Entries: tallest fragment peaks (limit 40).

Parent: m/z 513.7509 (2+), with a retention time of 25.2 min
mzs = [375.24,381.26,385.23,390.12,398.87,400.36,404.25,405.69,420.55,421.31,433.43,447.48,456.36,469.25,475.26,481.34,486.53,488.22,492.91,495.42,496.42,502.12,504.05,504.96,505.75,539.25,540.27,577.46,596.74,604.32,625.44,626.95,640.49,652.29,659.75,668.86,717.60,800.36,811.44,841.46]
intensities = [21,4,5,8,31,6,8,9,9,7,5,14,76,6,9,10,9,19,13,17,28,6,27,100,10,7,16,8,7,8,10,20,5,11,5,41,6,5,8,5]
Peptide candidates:
  DN(deam)GNHISIR - fairly confident, 90%
  DNGN(deam)HISIR - doubtful, 5%
Too few site-determining ions to place the modification firmly.
Modified residues: deamidation on N2 | Elemental formula: C41H67N15O16 | Monoisotopic mass: 1025.4890 Da | Bonds covered: 5 of 8 | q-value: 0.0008 | Organism: Butyrivibrio fibrisolvens | Residues the ladder does not order: G3-N4, S7-R9
Ion assignments, taking the likeliest candidate:
375.24  y3+
488.22  y4+
625.44  y5+
398.87  y7++
456.36  y8++
539.25  b5+
652.29  b6+
385.23  b4-NH3+
504.96  prec-H2O++

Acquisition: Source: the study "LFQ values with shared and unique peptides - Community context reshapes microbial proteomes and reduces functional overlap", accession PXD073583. Sample conditions: medium: YCFA medium. Enzyme: trypsin. Fragmentation type: CID. Fragment masses are of low resolution, good to about 0.5 m/z.